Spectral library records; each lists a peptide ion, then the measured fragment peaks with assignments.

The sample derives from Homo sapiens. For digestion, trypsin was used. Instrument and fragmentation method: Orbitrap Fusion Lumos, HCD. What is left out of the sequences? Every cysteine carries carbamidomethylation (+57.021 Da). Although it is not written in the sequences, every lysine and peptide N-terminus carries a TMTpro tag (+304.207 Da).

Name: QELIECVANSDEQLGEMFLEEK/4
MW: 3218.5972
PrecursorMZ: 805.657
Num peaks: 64
120.08 301 imm F
136.08 60
149.49 58
149.50 117
149.50 131
178.40 301
183.15 183
199.07 64
211.14 162
215.14 69 int. EL-CO
230.17 105
232.11 62
243.13 125 int. EL
290.08 55 int. EC
298.14 72
300.15 58 int. LGE
305.21 88 cleaved tag
312.15 59
324.23 73
338.20 124
388.29 75
394.74 91
433.27 101 b1
451.32 999 y1
452.29 186
456.21 60
459.27 102
493.78 76
543.31 59
551.35 57
562.31 182 b2
562.35 112 y2-H2O
580.36 832 y2
625.87 62
635.33 153
660.40 58
664.43 108
675.40 538 b3
679.43 76
690.39 144
693.44 277
709.40 466 y3
748.41 298
755.91 148
765.44 61
773.43 100
781.45 200
788.48 385 b4
822.49 232 y4
829.45 70
861.50 187
902.42 66
903.58 418
917.52 388 b5
931.59 64
969.55 132 y5
986.55 178
990.54 225
1077.55 138 b6
1104.58 149
1149.52 55
1176.62 213 b7
1247.66 238 b8
1286.66 76 y8
Estimated probability: 0.99

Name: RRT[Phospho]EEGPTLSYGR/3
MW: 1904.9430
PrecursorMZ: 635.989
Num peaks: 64
158.09 14 y1-NH3
175.12 34 y1
178.39 34
178.40 25
215.11 15 y2-NH3
288.20 25
309.21 23 b2++
350.73 39 b3-H3PO4++
451.32 29
464.24 13 b4++
479.77 24 b5-H3PO4++
482.23 13 y4
528.76 15 b5++
552.37 20
554.77 14 y10++
557.27 18 b6++
582.98 28
586.81 23
586.84 15
587.34 50
588.65 100
591.65 16
591.98 25
594.00 18
595.32 23 y5
597.32 79
597.65 277
602.99 17
603.33 999 p-H3PO4+++
609.33 224
621.98 17
624.64 40
629.98 19 p-H2O+++
630.31 50 p-NH3+++
707.39 16 b10-H3PO4++
747.37 21 b10-H2O++
793.42 24 y7
802.91 16
803.41 17
805.92 19
815.41 30
817.42 35
818.42 40
823.42 13
823.92 37
824.42 58
825.93 37
826.43 51
827.43 51
830.91 14
834.95 14
837.92 24 b11++
838.42 36 b11++ M+1
840.42 39
850.44 78 y8
872.91 35
874.91 25
875.42 33
961.47 21 y9-H2O
979.48 30 y9
989.47 14
1090.51 23 y10-H2O
1108.52 49 y10
1191.56 32 y11-H3PO4
Estimated probability: 0.99

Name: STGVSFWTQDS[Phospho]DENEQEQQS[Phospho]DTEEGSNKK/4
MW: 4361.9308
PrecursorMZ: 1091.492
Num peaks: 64
120.08 52 imm F
159.09 125 imm W
178.40 99
280.20 43
308.20 73
451.32 132 y1
538.35 67
550.31 66 b3
571.36 146 y5++
621.39 37 a4
635.88 84 y6++
649.32 63
649.38 157 b4
652.39 76
681.32 115
700.40 55 y7++
718.40 73 b5-H2O
736.42 180 b5
750.93 76 y8++
753.44 190
808.44 62 y9++
842.95 88 y10-H3PO4++
852.51 81
853.90 37
855.49 43 a6
862.91 138
865.40 49
865.47 116 b6-H2O
883.48 250 b6
891.94 42 y10++
898.47 68
906.98 103 y11-H3PO4++
907.40 35
934.42 215
962.00 42
962.50 101
971.51 36
981.55 43
1007.50 81
1011.49 39 y12-NH3++
1016.50 999
1026.53 41
1027.03 62
1035.53 58 y13-H3PO4++
1041.56 78 a7
1069.56 171 b7
1075.52 38 y13-H2O++
1098.56 45
1099.56 47 y14-H3PO4++
1116.57 46
1125.60 77
1126.55 164
1141.72 41 y5
1144.56 162
1170.61 90 b8
1180.50 40
1214.54 142
1242.54 403
1298.67 53 b9
1383.69 36
1413.69 37 b10
1433.74 44
1549.73 68
1724.81 129
Estimated probability: 0.98

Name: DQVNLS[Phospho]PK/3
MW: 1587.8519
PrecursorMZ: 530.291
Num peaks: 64
157.10 38
167.08 92
183.11 46
214.12 34 int. VN
230.17 48
250.68 31
260.66 34
273.68 56
274.65 48
274.69 485 y2++
280.13 54
292.67 85
297.16 114
301.68 66
305.21 92 cleaved tag
309.20 120 y3-H3PO4++
323.20 110
365.74 182 y4-H3PO4++
370.73 44
383.74 50
388.29 109
405.74 106
414.25 53
420.24 279 b1
422.76 68 y5-H3PO4++
437.27 115
451.32 586 y1
461.30 59
463.75 68
481.29 44
485.95 40
491.63 73
491.96 762
497.63 231 p-H3PO4+++
497.98 49
498.28 185
503.99 35
506.79 33
520.30 79 a2
547.30 46
548.30 999 b2
548.37 754 y2
617.39 168 y3-H3PO4
619.37 153 a3
627.38 67
645.39 241
647.37 534 b3
656.86 50
657.36 62
658.87 39
659.37 58
664.39 107
665.38 39
667.88 31
730.48 180 y4-H3PO4
733.42 68 a4
761.41 548 b4
827.49 84
844.52 69 y5-H3PO4
855.49 33
856.48 40 b5-H2O
874.49 56 b5
926.49 41
943.51 210 b6-H3PO4
Estimated probability: 0.99

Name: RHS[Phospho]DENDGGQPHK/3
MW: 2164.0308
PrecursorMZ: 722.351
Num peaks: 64
178.40 82
207.12 19 int. PH-CO
235.12 43 int. PH
294.69 110 y2++
305.21 27 cleaved tag
334.20 17 b3-H3PO4++
343.22 281 y3++
388.29 38
391.71 25 b4-H3PO4++
398.73 21 y4-NH3++
400.72 18
451.32 160 y1
461.32 26 b1
464.27 88 y6++
504.26 18
513.26 23 b6-H3PO4++
570.77 126 b7-H3PO4++
579.77 23
588.38 74 y2
591.67 22
599.28 20 b8-H3PO4++
619.76 34 b7++
624.33 19
627.79 32 b9-H3PO4++
636.30 31
667.39 17 b3-H3PO4
677.82 68
682.81 22
683.69 109
684.01 157
685.43 231 y3
689.36 34
689.69 999 p-H3PO4+++
691.82 215 b10-H3PO4++
695.69 121
700.83 30
716.35 41 p-H2O+++
740.81 59 b10++
782.42 36 b4-H3PO4
794.88 44
800.43 29
803.88 29 y12-H3PO4++
808.88 26 b12-H3PO4++
817.88 43
927.53 74 y6
944.46 22
944.95 35
946.96 29
947.96 57
952.96 31
953.47 87
955.97 86
956.47 114
967.46 25
968.96 21
970.47 28
1140.53 100 b7-H3PO4
1238.51 26 b7
1254.57 25 b9-H3PO4
1285.64 25 y9
1354.64 42
1382.63 131 b10-H3PO4
1400.64 29
1480.61 28 b10
Estimated probability: 0.99